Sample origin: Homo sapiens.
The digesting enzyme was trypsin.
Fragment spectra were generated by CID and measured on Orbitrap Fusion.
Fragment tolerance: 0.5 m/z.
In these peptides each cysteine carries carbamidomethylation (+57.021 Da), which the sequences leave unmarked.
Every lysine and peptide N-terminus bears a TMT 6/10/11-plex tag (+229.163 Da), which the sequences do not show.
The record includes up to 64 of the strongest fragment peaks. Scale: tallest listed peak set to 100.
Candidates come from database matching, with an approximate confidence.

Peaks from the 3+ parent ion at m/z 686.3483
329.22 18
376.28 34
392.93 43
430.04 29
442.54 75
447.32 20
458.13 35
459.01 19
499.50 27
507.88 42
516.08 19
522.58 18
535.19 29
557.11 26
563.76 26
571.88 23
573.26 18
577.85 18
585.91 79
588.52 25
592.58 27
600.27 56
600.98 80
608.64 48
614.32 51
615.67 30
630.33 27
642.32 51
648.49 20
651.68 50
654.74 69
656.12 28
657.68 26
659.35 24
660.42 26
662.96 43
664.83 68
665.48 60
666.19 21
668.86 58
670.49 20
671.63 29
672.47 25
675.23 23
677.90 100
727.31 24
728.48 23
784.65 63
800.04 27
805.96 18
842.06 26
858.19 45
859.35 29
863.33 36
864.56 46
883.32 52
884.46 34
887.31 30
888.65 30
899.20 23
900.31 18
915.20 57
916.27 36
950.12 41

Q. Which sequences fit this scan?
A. AGGAQLGVMQGPMGPM(ox)GPR - 90%; AGGAQLGVMQGPM(ox)GPMGPR - 10%
The fragments leave the site open.

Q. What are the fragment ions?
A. y3 329.22 | y5 573.26 | y6 630.33 | y8 858.19 | y9 915.20 | y13^2+ 665.48 | b5 614.32 | b6 727.31 | b8 883.32 | b9^2+ 507.88 | b10^2+ 571.88 | b11^2+ 600.27 | y9^2+ or y4-H2O 458.13 | y8 13C 859.35 | b8 13C 884.46 | y9 13C 916.27